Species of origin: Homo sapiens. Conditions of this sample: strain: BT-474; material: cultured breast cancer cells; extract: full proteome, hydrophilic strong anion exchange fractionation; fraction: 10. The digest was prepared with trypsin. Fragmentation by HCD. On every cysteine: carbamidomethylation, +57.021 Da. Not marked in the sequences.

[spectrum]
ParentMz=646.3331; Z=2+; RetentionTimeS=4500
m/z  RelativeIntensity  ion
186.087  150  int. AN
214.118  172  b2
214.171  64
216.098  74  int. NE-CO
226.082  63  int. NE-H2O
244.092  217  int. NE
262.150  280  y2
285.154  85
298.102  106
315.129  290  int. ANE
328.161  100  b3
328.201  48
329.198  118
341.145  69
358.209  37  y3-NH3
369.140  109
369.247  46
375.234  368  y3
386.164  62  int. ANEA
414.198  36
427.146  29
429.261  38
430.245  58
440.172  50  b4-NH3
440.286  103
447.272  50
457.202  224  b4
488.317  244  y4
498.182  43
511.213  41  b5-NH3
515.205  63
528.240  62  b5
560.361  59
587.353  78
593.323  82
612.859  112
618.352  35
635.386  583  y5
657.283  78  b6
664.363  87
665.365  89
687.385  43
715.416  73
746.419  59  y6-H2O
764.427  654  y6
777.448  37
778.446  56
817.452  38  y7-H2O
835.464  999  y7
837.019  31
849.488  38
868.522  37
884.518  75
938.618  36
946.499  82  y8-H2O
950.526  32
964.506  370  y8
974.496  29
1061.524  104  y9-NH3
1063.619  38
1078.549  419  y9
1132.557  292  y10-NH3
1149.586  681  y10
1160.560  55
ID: (carb)-VANEAEFILSR
ID confidence: almost certain
Monoisotopic mass: 1290.6568 Da
Precursor error: -4.0 ppm
Bonds covered: 9 of 10
Protein's organism: Homo sapiens
Observed mass: 1290.652 Da
Residues whose order the peaks leave open: S10-R11